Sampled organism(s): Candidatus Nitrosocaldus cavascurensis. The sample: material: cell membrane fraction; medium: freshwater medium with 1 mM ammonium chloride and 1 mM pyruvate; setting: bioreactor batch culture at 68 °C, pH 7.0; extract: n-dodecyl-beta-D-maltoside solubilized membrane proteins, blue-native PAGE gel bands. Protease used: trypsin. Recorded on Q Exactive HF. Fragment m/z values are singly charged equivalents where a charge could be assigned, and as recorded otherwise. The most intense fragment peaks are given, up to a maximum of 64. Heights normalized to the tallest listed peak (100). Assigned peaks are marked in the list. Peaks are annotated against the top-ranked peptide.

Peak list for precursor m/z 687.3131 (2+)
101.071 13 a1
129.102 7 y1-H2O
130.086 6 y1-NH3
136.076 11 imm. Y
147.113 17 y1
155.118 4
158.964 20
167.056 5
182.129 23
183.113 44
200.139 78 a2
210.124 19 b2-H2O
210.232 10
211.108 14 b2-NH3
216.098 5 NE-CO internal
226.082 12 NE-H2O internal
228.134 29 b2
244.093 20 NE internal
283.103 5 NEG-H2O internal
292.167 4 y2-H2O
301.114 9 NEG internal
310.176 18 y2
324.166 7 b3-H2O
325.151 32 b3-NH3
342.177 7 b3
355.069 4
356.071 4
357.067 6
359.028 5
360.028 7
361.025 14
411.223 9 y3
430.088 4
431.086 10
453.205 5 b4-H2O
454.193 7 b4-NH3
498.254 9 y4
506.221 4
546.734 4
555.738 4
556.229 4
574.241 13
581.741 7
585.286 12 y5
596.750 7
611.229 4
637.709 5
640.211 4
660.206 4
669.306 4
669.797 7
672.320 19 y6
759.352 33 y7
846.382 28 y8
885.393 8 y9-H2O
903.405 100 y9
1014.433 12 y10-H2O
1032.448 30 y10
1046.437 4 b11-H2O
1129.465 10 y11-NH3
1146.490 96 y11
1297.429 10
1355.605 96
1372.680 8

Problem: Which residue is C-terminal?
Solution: K = lysine.

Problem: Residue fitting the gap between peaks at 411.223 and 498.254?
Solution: Measured gap 87.031 versus residue mass 87.032: a match to serine (S).

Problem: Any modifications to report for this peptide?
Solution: Negative.

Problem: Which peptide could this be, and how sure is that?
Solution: QVNEGSSSSSTYK
Confidence: secure, 99%

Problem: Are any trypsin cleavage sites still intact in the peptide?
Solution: None were missed.

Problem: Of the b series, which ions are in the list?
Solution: b2 and b3.

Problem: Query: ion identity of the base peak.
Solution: m/z 903.405 is labelled y9, which refers to the last 9 residues (GSSSSSTYK), charge 1+.

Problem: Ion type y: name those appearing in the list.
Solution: y1, y2, y3, y4, y5, y6, y7, y8, y9, y10 and y11.